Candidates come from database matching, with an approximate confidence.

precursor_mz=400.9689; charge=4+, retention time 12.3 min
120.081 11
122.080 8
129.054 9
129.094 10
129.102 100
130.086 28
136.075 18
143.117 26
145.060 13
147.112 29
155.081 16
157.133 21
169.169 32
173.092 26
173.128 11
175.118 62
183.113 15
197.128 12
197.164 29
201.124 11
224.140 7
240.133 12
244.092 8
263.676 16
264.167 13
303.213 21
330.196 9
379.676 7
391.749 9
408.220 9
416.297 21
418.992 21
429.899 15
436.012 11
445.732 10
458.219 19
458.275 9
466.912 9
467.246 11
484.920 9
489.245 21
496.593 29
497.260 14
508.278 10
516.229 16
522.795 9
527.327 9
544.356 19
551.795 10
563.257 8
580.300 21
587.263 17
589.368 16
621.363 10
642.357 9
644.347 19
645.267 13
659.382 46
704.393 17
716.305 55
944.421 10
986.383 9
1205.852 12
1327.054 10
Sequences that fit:
  IAEKDEEIEQLKR | 99%
Modified residues: none
Formula: C68H117N19O25
Matched intensity: 22%
Backbone bonds with an ion: 7 of 12
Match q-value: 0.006
From protein: Myosin-3 (Myh3, P13541)
Organism: Mus musculus
Fragment ions: 175.118 y1 | 303.213 y2 | 416.297 y3 | 544.356 y4 | 580.300 y9 2+ | 644.347 y10 2+ | 429.899 y10 3+ | 496.593 y12 3+ | 527.327 y4-NH3 | 264.167 y4-NH3 2+ | 157.133 a2

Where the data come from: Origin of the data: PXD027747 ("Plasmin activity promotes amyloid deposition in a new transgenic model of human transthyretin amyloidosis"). The sample analysed here came from Mus musculus. Proteolysis: trypsin. The measurements used Q Exactive as the mass spectrometer and HCD for fragmentation.